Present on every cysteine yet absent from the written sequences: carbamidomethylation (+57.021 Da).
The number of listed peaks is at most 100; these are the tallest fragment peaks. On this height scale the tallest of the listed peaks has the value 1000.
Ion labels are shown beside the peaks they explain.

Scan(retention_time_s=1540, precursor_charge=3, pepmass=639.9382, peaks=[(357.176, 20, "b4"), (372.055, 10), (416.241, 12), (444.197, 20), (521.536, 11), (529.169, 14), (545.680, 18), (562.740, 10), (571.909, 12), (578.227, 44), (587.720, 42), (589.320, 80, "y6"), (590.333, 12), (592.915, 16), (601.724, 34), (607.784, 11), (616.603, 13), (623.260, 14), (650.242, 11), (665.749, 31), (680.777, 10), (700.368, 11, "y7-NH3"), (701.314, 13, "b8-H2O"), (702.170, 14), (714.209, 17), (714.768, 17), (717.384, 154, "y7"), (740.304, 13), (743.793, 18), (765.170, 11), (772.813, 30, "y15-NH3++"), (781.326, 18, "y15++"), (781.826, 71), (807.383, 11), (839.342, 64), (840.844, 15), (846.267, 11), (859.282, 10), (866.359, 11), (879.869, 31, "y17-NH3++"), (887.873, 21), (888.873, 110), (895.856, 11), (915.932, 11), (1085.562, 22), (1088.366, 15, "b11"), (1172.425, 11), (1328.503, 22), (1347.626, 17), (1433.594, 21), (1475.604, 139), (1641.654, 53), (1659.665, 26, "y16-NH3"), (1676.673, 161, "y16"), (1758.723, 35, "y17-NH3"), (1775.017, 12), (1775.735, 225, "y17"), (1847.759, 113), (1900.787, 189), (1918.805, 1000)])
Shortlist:
  AAVDSGFADNSLQVGQTGK with an iron(III) ion in place of three protons (+52.911 Da) (unlocalised)	40%
  none of these	60%
Precursor neutral mass: 1916.793 Da

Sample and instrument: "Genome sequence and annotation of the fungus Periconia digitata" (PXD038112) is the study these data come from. The biological source of the sample is Periconia digitata. Sample details: strain: Y3 (CNCM I-4278); material: mycelium. Proteins were digested with trypsin. Recorded on timsTOF Pro.